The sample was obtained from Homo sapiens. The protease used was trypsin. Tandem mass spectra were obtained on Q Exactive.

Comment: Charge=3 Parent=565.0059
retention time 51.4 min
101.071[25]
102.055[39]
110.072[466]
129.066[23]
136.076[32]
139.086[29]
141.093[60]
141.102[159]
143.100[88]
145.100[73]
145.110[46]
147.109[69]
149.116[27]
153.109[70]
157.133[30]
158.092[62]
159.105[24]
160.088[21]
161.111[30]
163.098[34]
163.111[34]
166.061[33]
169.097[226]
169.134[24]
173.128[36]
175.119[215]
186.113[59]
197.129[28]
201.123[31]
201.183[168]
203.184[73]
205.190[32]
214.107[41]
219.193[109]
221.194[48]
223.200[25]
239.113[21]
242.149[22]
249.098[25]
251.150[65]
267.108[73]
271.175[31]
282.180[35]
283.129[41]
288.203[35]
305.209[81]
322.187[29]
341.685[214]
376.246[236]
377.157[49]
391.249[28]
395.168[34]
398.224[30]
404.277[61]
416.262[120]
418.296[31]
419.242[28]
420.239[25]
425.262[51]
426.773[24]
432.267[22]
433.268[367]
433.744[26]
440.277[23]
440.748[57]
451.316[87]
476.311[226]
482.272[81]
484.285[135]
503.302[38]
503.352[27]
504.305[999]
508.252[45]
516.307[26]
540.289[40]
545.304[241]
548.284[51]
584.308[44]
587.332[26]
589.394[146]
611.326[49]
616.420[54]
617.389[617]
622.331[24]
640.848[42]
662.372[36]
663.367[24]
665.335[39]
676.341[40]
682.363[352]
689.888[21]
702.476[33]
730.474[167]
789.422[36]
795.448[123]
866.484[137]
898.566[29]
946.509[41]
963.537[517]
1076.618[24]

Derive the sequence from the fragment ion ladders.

At charge 3+, a precursor m/z of 565.0059 gives a neutral mass of 1691.996 Da.

Reading the y ions from the C-terminus, with water plus a proton (19.018) as the start:
y1 175.119: +156.101 = R
y2 288.203: +113.084 = L/I
y3 416.262: +128.059 = Q
y4 545.304: +129.042 = E
y5 682.363: +137.059 = H
y6 795.448: +113.085 = L/I
y7 866.484: +71.036 = A
y8 963.537: +97.053 = P
y9 1076.618: +113.081 = L/I
Gap from the last y ion to MH+: 616.39 = residues left unassigned

b ladder (N-terminus first), start = proton (1.007):
b1 376.246: +375.239 = A with the terminal +304.21
b2 433.268: +57.022 = G
b3 504.305: +71.037 = A
b4 617.389: +113.084 = L/I
b5 730.474: +113.085 = L/I
b7 898.566: +168.092 = a gap, perhaps A + P

matched_peptide = [iTRAQ8plex]-AGALLPAIHEQLR; calculated_mass = 1691.999 Da. The mass differences alone cannot distinguish L from I.

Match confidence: 99%
Fragment matches: 175.119 y1 +R | 288.203 y2 +L | 416.262 y3 +Q | 545.304 y4 +E | 682.363 y5 +H | 341.685 y5^2 | 795.448 y6 +I | 398.224 y6^2 | 866.484 y7 +A | 433.744 y7^2 | 963.537 y8 +P | 482.272 y8^2 | 1076.618 y9 +L | 376.246 b1 +[iTRAQ8plex]-A | 433.268 b2 +G | 504.305 b3 +A | 617.389 b4 +L | 730.474 b5 +L | 898.566 b7 +PA | 158.092 y1-NH3 | 271.175 y2-NH3 | 665.335 y5-NH3 | 946.509 y8-NH3 | 476.311 a3 | 589.394 a4 | 702.476 a5 | 129.066 int. GA | 141.102 int. PA-CO | 169.097 int. PA | 239.113 int. HE-CO | 242.149 int. QL | 249.098 int. HE-H2O | 251.150 int. IH | 267.108 int. HE | 282.180 int. LPA | 322.187 int. AIH | 377.157 int. HEQ-H2O | 395.168 int. HEQ | 419.242 int. PAIH | 508.252 int. IHEQ | 548.284 int. PAIHE | 676.341 int. PAIHEQ | 101.071 imm. Q | 102.055 imm. E | 110.072 imm. H